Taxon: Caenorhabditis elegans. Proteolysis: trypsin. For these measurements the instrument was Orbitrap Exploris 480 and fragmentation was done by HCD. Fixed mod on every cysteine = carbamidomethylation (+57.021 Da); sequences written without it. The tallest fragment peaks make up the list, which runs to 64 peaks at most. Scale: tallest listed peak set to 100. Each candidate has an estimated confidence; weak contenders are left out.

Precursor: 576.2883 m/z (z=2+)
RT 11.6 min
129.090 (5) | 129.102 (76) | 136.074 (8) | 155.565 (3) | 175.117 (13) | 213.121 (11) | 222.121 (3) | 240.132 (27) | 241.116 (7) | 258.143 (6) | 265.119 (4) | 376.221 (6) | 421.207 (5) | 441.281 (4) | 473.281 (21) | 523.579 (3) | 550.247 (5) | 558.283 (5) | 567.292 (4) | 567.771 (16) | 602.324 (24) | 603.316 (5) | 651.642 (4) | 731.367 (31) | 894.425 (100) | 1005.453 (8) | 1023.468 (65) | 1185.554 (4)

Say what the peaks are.
175.117 = y1 +R; 473.281 = y5; 602.324 = y6 +E; 731.367 = y7 +E; 894.425 = y8 +Y; 1023.468 = y9 +E; 258.143 = b2 +KE; 421.207 = b3 +Y; 550.247 = b4 +E; 1005.453 = y9-H2O; 240.132 = b2-H2O; 241.116 = b2-NH3; 567.771 = prec-NH3^2+; 136.074 = immonium Y

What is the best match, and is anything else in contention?
KEYEEGGIAR
P(correct): 99%
Other contenders: none

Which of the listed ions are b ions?
b2, b3 and b4.